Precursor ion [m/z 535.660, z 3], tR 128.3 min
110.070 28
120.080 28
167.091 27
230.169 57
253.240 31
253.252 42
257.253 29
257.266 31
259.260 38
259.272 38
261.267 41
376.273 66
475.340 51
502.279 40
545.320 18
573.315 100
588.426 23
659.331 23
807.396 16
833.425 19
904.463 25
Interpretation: (+229.16)-SANAPYALLVK(+229.16)
Estimated confidence: 0.99
Mods: a TMT 6/10/11-plex tag on the N-terminus and a TMT 6/10/11-plex tag on K11; Matched intensity: 52%; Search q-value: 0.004
Explained peaks: 230.169 is whole tag, 376.273 is y1, 475.340 is y2, 502.279 is b3, 545.320 is a4, 573.315 is b4, 588.426 is y3, 833.425 is b6, 904.463 is b7

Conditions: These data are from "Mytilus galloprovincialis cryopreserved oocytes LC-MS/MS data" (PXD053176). organism=Mytilus galloprovincialis. Sample conditions: material: oocytes; multiplexed conditions: seawater control, DMSO 1.5 M, ethylene glycol 1.5 M, each cryoprotectant with flash freezing or monitored slow freezing; fraction: 7. The protease used was trypsin. Instrument = LTQ Orbitrap Elite.